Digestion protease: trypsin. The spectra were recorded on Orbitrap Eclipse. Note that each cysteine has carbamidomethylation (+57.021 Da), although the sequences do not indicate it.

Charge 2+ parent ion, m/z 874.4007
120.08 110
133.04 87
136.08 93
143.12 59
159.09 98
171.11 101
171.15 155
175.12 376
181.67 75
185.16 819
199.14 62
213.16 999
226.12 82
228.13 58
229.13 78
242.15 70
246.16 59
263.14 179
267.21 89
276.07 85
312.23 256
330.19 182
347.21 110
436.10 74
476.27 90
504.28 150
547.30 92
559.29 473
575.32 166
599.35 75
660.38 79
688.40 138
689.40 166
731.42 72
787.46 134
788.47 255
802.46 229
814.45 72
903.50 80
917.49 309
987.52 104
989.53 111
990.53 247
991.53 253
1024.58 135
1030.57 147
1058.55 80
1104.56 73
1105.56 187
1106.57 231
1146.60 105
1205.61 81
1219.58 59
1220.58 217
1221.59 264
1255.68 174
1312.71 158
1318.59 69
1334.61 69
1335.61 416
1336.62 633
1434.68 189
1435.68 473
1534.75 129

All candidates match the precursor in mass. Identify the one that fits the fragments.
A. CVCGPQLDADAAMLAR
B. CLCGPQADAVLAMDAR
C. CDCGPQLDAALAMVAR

CDCGPQLDAALAMVAR, choice C. Matched b and y ion counts: 2 for A, 2 for B and 13 for C.

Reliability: 99%
Peak labels: 133.04 [a1] | 175.12 [y1] | 229.13 [y2-NH3] | 246.16 [y2] | 276.07 [b2] | 436.10 [b3] | 476.27 [y4] | 547.30 [y5] | 660.38 [y6] | 731.42 [y7] | 802.46 [y8] | 917.49 [y9] | 1030.57 [y10] | 1255.68 [y12] | 1312.71 [y13]
Apparently also in the isolation window: VLVVDDDSDVLASLER/2 at m/z 872.95, with 213.16 [b2] | 312.23 [b3] | 504.28 [y4] | 688.40 [y6] | 787.46 [y7] | 989.53 [y9] | 1104.56 [y10] | 1219.58 [y11] | 1334.61 [y12]